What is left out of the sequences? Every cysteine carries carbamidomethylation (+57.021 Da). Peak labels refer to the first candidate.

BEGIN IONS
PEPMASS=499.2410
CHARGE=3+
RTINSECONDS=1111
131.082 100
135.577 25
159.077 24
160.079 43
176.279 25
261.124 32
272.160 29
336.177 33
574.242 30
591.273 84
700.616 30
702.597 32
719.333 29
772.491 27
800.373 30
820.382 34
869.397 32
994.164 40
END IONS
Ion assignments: 591.273 -> y_5; 719.333 -> y_6; 820.382 -> y_7; 159.077 -> b_2; 272.160 -> b_3; 574.242 -> y_5-NH3; 131.082 -> a_2
Peptide: SAIMTTATQTNNDK
Posterior probability: 0.90
Monoisotopic mass: 1494.6984 Da
Error: +1.8 ppm
Matched intensity: 49%
Backbone bonds with an ion: 5 of 13
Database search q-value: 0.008
Neutral mass: 1494.701 Da

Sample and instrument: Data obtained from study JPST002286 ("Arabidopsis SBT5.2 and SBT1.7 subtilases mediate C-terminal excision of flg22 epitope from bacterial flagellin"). Peptides were produced with trypsin as the protease. How were the spectra acquired? On Q Exactive, using HCD.